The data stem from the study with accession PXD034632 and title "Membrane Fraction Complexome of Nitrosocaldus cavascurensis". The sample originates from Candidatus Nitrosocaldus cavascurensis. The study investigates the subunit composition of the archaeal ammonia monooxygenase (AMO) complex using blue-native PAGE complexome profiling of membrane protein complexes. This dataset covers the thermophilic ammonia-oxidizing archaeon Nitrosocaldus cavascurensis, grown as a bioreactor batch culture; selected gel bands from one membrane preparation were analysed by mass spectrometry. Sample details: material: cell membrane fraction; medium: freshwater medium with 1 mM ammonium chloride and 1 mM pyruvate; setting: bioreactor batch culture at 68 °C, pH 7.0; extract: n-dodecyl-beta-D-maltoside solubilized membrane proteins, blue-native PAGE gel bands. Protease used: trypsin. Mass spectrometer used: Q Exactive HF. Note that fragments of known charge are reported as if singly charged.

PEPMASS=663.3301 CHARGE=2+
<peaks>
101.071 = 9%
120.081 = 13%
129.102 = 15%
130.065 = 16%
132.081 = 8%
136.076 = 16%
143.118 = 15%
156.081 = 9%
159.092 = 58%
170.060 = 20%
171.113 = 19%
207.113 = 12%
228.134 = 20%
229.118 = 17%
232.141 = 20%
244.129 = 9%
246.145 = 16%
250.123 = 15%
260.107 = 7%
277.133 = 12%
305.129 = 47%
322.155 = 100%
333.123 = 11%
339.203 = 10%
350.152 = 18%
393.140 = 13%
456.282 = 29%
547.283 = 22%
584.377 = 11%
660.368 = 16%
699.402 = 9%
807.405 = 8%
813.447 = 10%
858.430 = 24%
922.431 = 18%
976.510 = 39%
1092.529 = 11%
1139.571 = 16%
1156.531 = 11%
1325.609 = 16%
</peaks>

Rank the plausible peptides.
1) WYYNDKPIQV (very high, 99%)

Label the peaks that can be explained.
ion	m/z
a2+	322.16
W immonium	159.09
y8+	976.51
y4+	456.28
y2-H2O+	228.13
b2+	350.15
y2-NH3+	229.12
y9+	1139.57
Y immonium	136.08
y2+	246.15
internal YND	393.14
y5+	584.38
internal PIQ	339.20
y7+	813.45
Q immonium	101.07
internal DK	244.13
y6+	699.40

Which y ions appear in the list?
y2, y4, y5, y6, y7, y8 and y9.

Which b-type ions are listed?
b2.

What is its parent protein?
Peptide/opine/nickel ABC uptake transporter, substrate-binding protein (NCAV_0776, A0A2K5AQR5), residues 197 to 206.